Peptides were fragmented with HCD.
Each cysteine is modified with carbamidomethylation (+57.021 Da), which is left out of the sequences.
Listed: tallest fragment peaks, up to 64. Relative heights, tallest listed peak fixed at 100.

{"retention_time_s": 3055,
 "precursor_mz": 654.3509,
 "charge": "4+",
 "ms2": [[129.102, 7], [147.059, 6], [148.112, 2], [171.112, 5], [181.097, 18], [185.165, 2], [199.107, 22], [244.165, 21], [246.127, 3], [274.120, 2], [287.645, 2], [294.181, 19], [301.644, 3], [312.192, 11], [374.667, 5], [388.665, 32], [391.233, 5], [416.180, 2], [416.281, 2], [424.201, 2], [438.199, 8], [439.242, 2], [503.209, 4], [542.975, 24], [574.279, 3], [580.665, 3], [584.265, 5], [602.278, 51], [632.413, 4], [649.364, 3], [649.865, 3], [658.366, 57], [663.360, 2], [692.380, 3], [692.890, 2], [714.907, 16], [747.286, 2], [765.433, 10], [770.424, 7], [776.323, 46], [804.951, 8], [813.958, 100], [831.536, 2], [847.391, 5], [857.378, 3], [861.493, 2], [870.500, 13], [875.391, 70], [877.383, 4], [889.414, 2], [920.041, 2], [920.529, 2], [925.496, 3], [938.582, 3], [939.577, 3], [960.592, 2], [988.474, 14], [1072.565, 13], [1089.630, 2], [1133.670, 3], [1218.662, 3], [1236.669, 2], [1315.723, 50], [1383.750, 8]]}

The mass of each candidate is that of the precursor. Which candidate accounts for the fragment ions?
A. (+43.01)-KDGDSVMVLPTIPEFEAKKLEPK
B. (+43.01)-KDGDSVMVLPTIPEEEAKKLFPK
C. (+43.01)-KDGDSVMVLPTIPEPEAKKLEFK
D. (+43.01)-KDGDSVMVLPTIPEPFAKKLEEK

Which one? B, (+43.01)-KDGDSVMVLPTIPEEEAKKLFPK. Count of matched b and y ions: 18 for A, 23 for B, 18 for C and 17 for D.

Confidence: near certain
Peak identities: y1-H2O = 129.102, internal PT-CO = 171.112, internal PT-H2O = 181.097, internal PT = 199.107, y2 = 244.165, internal LPT-H2O = 294.181, internal LPT = 312.192, b7++ = 388.665, y3 = 391.233, y7++ = 416.281, b8++ = 438.199, y11+++ = 439.242, y14+++ = 542.975, y15+++ = 580.665, y5 = 632.413, y11-H2O++ = 649.364, y11-H2O++ M+1 = 649.865, y11++ = 658.366, y12++ = 714.907, y13++ = 765.433, b7 = 776.323, y14-H2O++ = 804.951, y14++ = 813.958, y7 = 831.536, a8 = 847.391, b8-H2O = 857.378, y15-H2O++ = 861.493, y15++ = 870.500, b8 = 875.391, y16++ = 920.041, y8 = 960.592, b9 = 988.474, y9 = 1089.630, y10 = 1218.662, y11 = 1315.723